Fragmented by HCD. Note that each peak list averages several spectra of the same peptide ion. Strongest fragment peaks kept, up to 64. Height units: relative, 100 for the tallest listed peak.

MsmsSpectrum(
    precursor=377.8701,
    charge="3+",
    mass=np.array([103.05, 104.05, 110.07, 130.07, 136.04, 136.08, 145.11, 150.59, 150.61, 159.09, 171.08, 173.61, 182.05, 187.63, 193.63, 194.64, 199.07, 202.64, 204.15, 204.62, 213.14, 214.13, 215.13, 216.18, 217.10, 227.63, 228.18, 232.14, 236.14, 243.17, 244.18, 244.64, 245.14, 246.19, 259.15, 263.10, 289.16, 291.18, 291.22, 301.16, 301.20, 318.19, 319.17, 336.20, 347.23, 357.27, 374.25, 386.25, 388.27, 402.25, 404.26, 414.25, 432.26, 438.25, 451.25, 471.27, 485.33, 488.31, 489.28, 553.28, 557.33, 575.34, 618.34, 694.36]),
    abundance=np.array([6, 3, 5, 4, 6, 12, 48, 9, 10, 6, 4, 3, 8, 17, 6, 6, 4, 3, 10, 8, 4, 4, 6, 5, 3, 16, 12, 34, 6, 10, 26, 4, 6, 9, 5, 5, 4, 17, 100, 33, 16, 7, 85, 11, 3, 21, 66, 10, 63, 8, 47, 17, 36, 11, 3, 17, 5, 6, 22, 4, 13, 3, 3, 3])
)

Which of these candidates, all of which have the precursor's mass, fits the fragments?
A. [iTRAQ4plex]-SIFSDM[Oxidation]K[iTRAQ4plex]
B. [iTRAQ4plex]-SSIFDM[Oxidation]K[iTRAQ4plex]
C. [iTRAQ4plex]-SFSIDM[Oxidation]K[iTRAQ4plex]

Result: B, [iTRAQ4plex]-SSIFDM[Oxidation]K[iTRAQ4plex]. Matched b and y ions by option: 5 for A, 7 for B and 5 for C.

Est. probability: 0.99
Ion assignments: 104.05 (Imm-M) | 145.11 (whole tag) | 204.15 (a1) | 232.14 (b1) | 263.10 (int FD) | 291.18 (a2) | 291.22 (y1) | 301.16 (b2-H2O) | 319.17 (b2) | 374.25 (y2-CH4SO) | 404.26 (a3) | 414.25 (b3-H2O) | 432.26 (b3) | 438.25 (y2) | 489.28 (y3-CH4SO) | 553.28 (y3) | 694.36 (b5)